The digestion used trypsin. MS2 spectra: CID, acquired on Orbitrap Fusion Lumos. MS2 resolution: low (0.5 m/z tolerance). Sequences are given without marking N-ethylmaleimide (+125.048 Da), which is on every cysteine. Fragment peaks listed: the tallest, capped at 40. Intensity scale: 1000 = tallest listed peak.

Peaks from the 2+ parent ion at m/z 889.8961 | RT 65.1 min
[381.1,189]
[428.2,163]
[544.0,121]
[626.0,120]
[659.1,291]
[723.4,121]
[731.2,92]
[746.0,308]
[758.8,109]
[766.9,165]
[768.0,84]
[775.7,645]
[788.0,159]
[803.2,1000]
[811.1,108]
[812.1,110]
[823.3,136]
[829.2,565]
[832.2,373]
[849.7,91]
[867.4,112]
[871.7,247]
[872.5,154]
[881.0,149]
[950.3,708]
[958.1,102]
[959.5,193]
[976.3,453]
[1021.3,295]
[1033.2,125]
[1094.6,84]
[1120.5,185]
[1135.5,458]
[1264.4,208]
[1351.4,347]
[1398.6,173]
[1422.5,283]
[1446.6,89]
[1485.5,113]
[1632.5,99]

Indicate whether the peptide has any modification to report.
No, none to report.

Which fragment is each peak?
mz,ion
381.1,y3
544.0,y4
659.1,y5
746.0,y6
803.2,y7
950.3,y8
1021.3,y9
1135.5,y10
1264.4,y11
1351.4,y12
1422.5,y13
775.7,y14(2+)
832.2,y15(2+)
428.2,b4
829.2,b8
976.3,b9
1033.2,b10
1120.5,b11
1398.6,b13
1485.5,b14
1632.5,b15
766.9,y14-H2O(2+)
823.3,y15-H2O(2+)
626.0,b6-H2O
811.1,b8-H2O
812.1,b8-NH3
881.0,p-H2O(2+)

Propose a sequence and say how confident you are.
DIQASENAFGSDYSFK (confident, 99%)